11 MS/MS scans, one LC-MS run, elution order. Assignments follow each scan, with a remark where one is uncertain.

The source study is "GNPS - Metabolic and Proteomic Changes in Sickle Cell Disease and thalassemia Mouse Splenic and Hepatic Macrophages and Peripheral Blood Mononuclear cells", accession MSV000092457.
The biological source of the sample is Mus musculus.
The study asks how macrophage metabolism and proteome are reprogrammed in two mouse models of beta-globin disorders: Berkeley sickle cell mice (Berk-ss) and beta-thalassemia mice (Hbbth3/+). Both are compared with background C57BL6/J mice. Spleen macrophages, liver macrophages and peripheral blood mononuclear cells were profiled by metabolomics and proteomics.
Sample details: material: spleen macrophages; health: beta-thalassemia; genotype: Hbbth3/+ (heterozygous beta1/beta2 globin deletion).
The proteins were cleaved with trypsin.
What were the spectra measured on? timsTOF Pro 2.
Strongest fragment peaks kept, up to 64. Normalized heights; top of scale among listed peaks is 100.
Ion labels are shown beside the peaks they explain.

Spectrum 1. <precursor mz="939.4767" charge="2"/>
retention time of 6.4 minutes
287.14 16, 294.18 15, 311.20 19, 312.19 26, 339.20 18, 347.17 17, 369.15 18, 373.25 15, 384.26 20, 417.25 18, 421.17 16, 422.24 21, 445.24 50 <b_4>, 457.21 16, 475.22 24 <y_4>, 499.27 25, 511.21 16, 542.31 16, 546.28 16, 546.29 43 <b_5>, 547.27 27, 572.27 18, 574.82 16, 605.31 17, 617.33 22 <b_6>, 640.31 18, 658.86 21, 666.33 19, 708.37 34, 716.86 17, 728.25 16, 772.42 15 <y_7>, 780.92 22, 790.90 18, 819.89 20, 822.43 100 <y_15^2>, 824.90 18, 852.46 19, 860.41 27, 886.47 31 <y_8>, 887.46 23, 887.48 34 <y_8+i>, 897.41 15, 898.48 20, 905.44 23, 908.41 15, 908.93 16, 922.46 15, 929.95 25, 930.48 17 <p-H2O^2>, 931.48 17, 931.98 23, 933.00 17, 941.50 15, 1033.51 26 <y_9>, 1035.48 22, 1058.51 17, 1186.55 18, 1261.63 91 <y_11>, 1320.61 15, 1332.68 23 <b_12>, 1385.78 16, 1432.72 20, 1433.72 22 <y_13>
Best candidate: FSPLTAN(+0.98)LM(+15.99)NLLAENGR
Posterior probability: 80%
Other candidates: FSPLTANLM(+15.99)N(+0.98)LLAENGR, 10%
Positional isomers that this scan does not fully resolve.

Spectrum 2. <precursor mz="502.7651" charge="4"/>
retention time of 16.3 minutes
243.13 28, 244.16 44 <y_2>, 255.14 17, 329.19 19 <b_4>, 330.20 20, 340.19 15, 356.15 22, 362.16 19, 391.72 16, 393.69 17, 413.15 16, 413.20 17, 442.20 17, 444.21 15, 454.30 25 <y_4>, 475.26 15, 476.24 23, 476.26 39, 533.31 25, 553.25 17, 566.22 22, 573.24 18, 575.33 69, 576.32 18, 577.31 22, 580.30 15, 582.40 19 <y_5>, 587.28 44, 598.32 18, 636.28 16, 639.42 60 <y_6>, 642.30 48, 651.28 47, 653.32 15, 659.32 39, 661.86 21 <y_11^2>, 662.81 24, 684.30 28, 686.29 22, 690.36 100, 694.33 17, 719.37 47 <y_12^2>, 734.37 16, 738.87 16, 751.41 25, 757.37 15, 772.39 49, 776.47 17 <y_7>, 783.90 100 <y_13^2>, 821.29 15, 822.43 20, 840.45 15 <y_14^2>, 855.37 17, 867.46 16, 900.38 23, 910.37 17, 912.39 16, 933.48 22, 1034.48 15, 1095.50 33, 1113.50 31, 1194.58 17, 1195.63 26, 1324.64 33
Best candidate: GITGIEDKEAW(+31.99)HGKPLPK
Posterior probability: 80%
Other candidates: -

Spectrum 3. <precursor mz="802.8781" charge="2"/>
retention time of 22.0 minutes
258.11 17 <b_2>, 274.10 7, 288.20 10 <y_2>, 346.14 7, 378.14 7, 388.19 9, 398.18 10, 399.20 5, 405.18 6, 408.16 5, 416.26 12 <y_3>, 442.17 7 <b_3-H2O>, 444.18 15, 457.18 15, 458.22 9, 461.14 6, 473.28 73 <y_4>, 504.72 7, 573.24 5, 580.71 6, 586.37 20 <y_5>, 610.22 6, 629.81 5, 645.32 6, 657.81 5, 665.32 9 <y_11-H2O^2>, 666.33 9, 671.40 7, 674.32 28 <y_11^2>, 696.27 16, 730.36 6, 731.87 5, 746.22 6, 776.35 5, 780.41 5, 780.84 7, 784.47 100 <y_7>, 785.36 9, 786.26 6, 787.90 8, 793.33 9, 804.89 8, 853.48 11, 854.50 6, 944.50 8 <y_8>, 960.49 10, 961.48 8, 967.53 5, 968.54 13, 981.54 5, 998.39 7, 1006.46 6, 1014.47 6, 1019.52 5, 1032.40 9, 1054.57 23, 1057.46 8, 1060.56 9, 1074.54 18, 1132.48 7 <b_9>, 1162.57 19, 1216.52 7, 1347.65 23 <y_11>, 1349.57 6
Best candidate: EQW(+15.99)SNC(+57.02)PTIGQIR
Posterior probability: 55%
Other candidates: -

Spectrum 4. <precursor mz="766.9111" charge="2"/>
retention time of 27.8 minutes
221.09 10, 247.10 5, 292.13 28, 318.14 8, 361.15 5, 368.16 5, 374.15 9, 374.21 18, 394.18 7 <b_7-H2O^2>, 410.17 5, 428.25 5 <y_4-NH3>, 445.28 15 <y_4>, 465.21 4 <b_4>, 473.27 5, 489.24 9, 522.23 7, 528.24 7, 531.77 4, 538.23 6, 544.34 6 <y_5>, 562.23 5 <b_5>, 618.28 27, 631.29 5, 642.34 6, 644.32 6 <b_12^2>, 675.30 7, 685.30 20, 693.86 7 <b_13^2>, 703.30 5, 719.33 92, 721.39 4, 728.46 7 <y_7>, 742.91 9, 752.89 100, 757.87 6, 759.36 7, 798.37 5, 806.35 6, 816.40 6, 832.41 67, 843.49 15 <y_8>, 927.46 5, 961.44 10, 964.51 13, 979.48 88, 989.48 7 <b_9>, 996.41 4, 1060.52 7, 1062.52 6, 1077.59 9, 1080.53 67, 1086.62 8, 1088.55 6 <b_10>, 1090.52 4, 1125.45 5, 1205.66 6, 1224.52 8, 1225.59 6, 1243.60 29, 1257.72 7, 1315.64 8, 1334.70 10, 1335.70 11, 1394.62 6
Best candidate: M(+15.99)FGID(-18.01)KDAIVQAVK
Posterior probability: 35%
Other candidates: -

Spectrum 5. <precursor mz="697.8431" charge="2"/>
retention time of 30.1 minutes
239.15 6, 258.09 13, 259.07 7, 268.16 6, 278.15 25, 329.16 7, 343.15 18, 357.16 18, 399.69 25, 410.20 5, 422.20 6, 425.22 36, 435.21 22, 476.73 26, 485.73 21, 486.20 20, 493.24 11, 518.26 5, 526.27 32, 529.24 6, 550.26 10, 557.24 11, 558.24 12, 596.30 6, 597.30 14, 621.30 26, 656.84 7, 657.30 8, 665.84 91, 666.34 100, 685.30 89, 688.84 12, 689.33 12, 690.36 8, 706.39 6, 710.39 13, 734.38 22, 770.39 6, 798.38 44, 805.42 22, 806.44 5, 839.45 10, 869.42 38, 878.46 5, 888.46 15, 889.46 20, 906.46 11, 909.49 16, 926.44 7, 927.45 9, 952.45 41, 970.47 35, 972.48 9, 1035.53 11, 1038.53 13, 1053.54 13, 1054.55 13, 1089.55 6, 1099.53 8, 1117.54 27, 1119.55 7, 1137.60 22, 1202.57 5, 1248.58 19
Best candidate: no peptide assigned

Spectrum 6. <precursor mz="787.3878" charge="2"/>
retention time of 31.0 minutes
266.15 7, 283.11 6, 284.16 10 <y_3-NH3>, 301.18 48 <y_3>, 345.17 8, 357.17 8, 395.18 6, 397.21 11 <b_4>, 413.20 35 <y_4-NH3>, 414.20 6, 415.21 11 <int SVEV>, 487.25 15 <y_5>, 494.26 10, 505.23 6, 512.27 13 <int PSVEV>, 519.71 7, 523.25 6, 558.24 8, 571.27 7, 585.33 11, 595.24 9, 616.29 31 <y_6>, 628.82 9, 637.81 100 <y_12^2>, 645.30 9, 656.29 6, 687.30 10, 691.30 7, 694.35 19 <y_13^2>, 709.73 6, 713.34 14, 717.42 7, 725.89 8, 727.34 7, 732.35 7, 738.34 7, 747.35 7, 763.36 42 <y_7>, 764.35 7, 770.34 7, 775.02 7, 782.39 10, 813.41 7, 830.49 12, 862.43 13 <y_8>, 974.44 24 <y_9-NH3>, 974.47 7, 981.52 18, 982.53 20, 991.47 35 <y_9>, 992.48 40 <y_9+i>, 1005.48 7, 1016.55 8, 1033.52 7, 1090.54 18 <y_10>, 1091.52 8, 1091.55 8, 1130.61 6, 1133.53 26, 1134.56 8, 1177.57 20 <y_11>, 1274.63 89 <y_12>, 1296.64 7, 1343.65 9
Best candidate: DAIPSVEVFEGEPGK
Posterior probability: 99%
Other candidates: -
Formula: C70H108N16O25 | Theoretical neutral mass: 1572.7672 Da | Backbone bonds with an ion: 10 of 14

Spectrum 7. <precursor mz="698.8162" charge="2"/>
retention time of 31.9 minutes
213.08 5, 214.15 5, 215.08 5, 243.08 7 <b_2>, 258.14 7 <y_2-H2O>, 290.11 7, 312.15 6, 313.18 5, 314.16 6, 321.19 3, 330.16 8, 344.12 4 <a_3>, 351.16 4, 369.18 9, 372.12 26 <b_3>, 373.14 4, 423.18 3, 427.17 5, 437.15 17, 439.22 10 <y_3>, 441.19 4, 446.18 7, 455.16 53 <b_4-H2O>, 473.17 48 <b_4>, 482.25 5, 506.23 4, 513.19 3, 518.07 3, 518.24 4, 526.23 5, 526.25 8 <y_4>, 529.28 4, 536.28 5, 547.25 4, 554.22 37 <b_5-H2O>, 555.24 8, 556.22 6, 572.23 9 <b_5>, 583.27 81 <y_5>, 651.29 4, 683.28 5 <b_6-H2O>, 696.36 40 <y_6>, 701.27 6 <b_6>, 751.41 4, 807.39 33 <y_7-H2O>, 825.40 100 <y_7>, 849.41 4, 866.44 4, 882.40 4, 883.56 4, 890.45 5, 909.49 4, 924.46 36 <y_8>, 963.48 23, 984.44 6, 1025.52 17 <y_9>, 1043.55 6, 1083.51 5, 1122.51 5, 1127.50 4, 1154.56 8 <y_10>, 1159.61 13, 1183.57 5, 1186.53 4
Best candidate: C(+39.99)VETVELGSYEK
Posterior probability: 75%
Other candidates: -

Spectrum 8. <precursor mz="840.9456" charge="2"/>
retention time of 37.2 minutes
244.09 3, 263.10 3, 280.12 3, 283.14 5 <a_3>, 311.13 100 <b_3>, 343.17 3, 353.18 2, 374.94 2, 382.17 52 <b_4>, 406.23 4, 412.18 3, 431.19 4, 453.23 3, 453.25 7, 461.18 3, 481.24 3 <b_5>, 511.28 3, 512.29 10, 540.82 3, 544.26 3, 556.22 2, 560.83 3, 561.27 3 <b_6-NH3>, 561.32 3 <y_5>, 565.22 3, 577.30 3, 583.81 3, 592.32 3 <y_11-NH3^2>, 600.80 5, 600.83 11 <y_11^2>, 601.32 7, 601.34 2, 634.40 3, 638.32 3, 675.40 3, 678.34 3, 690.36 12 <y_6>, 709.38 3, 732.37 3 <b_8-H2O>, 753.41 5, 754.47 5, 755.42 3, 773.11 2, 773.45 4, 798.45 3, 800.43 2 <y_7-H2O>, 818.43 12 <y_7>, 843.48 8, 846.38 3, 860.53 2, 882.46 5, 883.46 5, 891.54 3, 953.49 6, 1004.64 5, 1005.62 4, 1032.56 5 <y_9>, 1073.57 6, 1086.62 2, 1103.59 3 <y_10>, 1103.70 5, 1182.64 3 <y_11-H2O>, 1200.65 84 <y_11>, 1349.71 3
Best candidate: (-18.01)-EAQAVPATLQELEATK
Posterior probability: 75%
Other candidates: -

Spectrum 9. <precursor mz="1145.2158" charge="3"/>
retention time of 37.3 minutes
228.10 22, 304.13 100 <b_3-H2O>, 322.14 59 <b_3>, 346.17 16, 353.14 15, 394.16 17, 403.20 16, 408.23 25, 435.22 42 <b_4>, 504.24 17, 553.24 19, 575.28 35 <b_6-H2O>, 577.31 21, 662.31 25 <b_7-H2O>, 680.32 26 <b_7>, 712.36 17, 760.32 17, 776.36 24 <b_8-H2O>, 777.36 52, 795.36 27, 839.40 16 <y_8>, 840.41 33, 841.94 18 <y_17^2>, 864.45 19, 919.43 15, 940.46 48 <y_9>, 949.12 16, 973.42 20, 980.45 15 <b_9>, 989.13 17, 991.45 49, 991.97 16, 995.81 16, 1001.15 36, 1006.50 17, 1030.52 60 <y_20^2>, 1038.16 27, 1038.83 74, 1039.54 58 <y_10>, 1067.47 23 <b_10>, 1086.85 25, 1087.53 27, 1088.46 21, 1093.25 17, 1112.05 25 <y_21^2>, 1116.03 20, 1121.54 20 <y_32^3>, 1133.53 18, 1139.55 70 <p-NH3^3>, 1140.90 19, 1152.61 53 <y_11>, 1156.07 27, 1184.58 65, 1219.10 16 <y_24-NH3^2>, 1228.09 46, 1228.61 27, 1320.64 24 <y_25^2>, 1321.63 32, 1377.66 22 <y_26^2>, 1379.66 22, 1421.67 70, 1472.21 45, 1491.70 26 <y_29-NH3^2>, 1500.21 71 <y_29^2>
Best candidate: ASYIGTSNWSGSYFTETAGTSLLVTQN(+0.98)GHGGLR
Posterior probability: 80%
Other candidates: ASYIGTSNWSGSYFTETAGTSLLVTQ(+0.98)NGHGGLR, 10%
Positional isomers that this scan does not fully resolve.

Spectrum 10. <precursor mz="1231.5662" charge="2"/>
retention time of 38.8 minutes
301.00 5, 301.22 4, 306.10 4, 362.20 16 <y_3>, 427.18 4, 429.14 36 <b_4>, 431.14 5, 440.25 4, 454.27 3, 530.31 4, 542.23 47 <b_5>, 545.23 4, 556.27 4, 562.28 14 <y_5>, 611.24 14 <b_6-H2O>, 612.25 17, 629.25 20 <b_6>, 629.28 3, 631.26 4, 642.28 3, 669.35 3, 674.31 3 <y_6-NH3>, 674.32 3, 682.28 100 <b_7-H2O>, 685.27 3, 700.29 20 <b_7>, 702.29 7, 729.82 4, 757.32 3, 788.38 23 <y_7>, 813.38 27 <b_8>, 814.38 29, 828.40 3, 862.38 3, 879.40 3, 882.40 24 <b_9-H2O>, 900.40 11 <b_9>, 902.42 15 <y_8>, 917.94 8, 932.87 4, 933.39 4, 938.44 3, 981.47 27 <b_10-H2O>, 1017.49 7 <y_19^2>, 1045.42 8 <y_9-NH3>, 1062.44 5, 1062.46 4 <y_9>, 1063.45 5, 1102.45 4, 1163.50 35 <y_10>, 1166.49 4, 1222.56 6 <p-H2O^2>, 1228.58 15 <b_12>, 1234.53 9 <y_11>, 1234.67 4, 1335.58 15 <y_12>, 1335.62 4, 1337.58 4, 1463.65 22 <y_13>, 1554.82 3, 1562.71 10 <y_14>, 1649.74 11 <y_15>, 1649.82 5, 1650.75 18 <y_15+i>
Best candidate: C(+39.99)VDALSAISVQTATC(+57.02)NPEAESQK
Posterior probability: 70%
Other candidates: -

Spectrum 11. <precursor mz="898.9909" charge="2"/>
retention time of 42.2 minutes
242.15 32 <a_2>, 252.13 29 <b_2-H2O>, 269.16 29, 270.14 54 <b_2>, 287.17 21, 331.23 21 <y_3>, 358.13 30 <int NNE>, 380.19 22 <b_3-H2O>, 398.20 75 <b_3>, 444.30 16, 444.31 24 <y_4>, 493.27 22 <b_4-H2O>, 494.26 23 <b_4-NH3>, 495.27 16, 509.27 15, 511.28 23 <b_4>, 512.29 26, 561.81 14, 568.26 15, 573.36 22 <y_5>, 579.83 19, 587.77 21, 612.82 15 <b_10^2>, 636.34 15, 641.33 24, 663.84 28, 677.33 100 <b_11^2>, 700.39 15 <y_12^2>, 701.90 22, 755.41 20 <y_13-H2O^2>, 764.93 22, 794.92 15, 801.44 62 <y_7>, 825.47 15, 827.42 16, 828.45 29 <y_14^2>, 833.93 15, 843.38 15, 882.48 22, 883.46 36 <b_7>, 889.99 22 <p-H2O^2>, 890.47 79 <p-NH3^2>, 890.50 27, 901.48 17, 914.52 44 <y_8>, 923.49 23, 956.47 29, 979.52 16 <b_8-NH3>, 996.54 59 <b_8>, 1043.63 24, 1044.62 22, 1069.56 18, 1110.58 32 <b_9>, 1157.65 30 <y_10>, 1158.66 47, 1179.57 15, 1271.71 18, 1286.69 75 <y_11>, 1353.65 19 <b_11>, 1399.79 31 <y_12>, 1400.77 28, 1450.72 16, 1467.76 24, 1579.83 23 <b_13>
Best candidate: (+27.99)-LQQLEDKLNNELLAK
Posterior probability: 70%
Other candidates: -